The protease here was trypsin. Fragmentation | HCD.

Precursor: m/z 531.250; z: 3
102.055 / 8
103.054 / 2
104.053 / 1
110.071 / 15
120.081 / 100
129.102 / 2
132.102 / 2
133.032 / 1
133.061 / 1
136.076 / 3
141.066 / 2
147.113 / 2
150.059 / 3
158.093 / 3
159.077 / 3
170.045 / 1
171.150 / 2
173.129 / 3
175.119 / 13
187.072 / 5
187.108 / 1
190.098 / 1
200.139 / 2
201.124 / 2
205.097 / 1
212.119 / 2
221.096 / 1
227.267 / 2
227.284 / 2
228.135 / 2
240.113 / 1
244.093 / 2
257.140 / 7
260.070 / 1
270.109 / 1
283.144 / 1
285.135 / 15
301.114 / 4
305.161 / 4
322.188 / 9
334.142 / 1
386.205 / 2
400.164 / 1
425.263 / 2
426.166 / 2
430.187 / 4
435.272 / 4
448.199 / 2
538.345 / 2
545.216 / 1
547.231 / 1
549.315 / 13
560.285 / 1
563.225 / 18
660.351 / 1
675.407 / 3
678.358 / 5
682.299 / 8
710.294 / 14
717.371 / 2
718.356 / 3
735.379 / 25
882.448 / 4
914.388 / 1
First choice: HFYDFFGENIFR, probability 50%; else HFYDFFGENLFR, probability 50%
Neutral mass: 1590.728 Da
Ions assigned under the best match: {"imm E": 102.055, "imm H": 110.071, "imm F": 120.081, "imm Y": 136.076, "y1-NH3": 158.093, "internal GE-CO": 159.077, "y1": 175.119, "internal GE": 187.072, "internal NI-CO": 200.139, "internal FG": 205.097, "internal NI": 228.135, "internal EN": 244.093, "a2": 257.140, "b2": 285.135, "internal GEN": 301.114, "y2-NH3": 305.161, "y2": 322.188, "internal FGE": 334.142, "internal FYD": 426.166, "b3-H2O": 430.187, "y3": 435.272, "b3": 448.199, "b4-H2O": 545.216, "y4": 549.315, "b4": 563.225, "y5-H2O": 660.351, "y5": 678.358, "a5": 682.299, "b5": 710.294, "y6-H2O": 717.371, "y6-NH3": 718.356, "y6": 735.379, "y7": 882.448, "b7": 914.388}